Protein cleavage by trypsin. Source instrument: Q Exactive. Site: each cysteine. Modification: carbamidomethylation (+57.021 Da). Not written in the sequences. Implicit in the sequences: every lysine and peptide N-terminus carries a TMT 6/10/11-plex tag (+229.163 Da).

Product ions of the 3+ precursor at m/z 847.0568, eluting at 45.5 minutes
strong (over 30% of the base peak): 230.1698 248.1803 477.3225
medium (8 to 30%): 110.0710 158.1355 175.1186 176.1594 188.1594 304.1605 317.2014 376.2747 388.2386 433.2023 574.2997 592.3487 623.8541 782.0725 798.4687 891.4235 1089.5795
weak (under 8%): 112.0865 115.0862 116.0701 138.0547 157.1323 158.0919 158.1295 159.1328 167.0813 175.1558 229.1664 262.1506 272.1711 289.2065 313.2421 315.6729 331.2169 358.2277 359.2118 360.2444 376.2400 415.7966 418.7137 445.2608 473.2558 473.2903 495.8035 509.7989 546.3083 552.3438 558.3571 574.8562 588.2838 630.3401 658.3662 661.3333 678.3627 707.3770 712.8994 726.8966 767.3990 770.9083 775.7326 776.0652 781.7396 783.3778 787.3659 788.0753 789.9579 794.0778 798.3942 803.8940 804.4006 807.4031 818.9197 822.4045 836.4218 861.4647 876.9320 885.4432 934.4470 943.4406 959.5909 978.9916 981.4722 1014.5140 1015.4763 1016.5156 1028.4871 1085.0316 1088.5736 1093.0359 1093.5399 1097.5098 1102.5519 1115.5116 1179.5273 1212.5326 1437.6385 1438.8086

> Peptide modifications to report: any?
Yes, the peptide carries phosphorylation on S9 and phosphorylation on S11.

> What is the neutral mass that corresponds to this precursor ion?
Neutral mass = 3 × (m/z − 1.00728) = 2538.149 Da.

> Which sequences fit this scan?
SAGESKLDS[Phospho]HS[Phospho]DDDTK
Confidence: 99%

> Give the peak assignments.
110.0710 (imm(H)) | 230.1698 (tag ion) | 289.2065 (a1) | 317.2014 (b1) | 360.2444 (a2) | 376.2747 (y1) | 388.2386 (b2) | 445.2608 (b3) | 477.3225 (y2) | 509.7989 (b6++) | 546.3083 (a4) | 574.2997 (b4) | 592.3487 (y3) | 623.8541 (b8++) | 658.3662 (b9-H3PO4++) | 661.3333 (b5) | 707.3770 (y4) | 726.8966 (b10-H3PO4++) | 822.4045 (y5) | 891.4235 (y6-H3PO4) | 934.4470 (y12-H3PO4++) | 1028.4871 (y7-H3PO4)

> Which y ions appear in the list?
y1, y2, y3, y4 and y5.

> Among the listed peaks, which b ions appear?
b1, b2, b3, b4, b5, b6 and b8.

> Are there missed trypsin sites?
Yes, 1; the enzyme did not cut after K6.